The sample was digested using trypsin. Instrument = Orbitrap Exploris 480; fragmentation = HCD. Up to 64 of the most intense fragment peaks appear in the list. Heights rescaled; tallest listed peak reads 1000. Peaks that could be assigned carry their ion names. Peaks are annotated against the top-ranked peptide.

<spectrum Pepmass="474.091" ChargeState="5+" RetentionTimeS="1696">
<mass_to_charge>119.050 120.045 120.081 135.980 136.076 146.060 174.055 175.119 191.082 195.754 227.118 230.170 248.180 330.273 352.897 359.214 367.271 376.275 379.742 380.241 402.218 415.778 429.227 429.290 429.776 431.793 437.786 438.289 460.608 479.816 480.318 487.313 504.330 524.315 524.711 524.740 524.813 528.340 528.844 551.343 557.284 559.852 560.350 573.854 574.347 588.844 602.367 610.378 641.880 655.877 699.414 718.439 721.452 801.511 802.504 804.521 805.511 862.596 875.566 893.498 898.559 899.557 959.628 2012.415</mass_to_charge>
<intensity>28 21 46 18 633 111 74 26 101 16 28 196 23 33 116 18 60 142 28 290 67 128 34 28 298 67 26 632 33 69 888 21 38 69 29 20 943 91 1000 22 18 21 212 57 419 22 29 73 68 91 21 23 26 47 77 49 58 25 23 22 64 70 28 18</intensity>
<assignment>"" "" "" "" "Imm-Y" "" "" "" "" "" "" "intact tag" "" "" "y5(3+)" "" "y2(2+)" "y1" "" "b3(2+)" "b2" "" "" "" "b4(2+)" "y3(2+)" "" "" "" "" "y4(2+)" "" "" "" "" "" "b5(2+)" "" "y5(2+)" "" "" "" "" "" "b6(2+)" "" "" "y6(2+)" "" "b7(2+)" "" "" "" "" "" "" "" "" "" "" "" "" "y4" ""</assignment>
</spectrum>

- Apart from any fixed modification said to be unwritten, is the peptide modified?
  The answer is yes: a TMT 6/10/11-plex tag on the N-terminus, a TMT 6/10/11-plex tag on K3, oxidation to kynurenine on W5, a TMT 6/10/11-plex tag on K11 and a TMT 6/10/11-plex tag on K12.

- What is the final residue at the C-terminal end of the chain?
  K = lysine.

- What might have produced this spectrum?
  [+229.1629]-GDK[+229.1629]VW[+3.9949]VYPPEK[+229.1629]K[+229.1629]
Chance of being right: 90%

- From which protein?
  Hemopexin (HPX, P02790), residues 113 to 124.

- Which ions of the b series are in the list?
  b2, b3, b4, b5, b6 and b7.

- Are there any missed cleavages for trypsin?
  2, on the C-terminal side of K3 and K11.